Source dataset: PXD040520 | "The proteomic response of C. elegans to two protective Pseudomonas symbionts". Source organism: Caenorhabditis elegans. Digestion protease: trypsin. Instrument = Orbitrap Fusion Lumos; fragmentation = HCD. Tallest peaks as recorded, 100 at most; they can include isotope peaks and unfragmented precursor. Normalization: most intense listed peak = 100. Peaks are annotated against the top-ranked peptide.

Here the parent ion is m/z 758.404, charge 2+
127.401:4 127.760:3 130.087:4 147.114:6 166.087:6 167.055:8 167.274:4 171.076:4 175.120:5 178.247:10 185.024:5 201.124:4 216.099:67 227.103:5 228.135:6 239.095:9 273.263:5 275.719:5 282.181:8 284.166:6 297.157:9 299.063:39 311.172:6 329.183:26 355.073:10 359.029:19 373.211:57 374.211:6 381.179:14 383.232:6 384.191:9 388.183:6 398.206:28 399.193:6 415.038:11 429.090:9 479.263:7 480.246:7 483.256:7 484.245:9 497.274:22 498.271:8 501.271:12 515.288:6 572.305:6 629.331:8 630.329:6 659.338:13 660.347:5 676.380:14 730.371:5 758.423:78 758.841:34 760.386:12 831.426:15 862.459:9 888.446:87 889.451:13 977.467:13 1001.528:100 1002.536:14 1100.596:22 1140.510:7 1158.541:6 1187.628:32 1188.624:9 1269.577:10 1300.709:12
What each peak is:
* 130.087 = y_1-NH3
* 147.114 = y_1
* 201.124 = int. LS
* 216.099 = b_2
* 227.103 = int. PE
* 228.135 = int. NL
* 297.157 = int. AQP
* 311.172 = b_3-H2O
* 329.183 = b_3
* 373.211 = y_3
* 374.211 = y_3 M+1
* 384.191 = int. SAQP
* 388.183 = int. TSAQ
* 398.206 = b_4-H2O
* 399.193 = b_4-NH3
* 483.256 = y_4-H2O
* 484.245 = y_4-NH3
* 497.274 = b_5-H2O
* 501.271 = y_4
* 515.288 = b_5
* 572.305 = y_5
* 659.338 = y_6
* 660.347 = y_6 M+1
* 760.386 = y_7
* 831.426 = y_8
* 888.446 = y_9
* 889.451 = y_9 M+1
* 1001.528 = y_10
* 1002.536 = y_10 M+1
* 1100.596 = y_11
* 1187.628 = y_12
* 1188.624 = y_12 M+1
* 1300.709 = y_13
Top hit: TNLSVIGATSAQPEK
Certainty: very strong
Modifications: none; Formula: C64H110N18O24; Theoretical neutral mass: 1514.7940 Da; Bonds covered: 12 of 14; From protein: GHMP kinase C-terminal domain-containing protein (mvk-1, A0A8S4QB65); Position in protein: 294-308; Organism: Caenorhabditis elegans; Residues whose order the peaks leave open: T1-N2, P13-E14